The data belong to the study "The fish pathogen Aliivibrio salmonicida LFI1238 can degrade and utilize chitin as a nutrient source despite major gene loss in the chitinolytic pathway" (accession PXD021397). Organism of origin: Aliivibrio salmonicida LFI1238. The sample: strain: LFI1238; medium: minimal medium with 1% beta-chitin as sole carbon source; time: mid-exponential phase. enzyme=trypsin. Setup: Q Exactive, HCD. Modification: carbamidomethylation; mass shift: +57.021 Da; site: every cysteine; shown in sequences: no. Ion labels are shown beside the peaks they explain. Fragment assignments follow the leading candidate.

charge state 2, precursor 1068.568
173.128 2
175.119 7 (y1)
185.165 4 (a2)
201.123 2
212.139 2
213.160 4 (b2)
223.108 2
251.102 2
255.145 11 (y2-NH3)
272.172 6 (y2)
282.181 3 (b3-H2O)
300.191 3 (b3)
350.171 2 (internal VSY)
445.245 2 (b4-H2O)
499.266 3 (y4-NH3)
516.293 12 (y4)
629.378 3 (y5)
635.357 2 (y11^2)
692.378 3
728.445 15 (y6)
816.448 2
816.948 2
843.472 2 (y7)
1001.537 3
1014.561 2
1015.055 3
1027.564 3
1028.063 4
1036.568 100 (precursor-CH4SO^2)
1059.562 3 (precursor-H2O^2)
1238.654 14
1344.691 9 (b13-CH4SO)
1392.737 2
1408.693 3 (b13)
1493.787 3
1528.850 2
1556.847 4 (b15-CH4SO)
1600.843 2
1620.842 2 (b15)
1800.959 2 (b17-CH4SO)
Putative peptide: LVSYVTGM[Oxidation]GNVRDVIPFPR (very strong)
Bonds covered: 9 of 18 | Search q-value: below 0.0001 | Species: Aliivibrio salmonicida | Neutral mass: 2135.121 Da | Order taken from the database: L1-V2, Y4-M8, G9-R12, P16-F17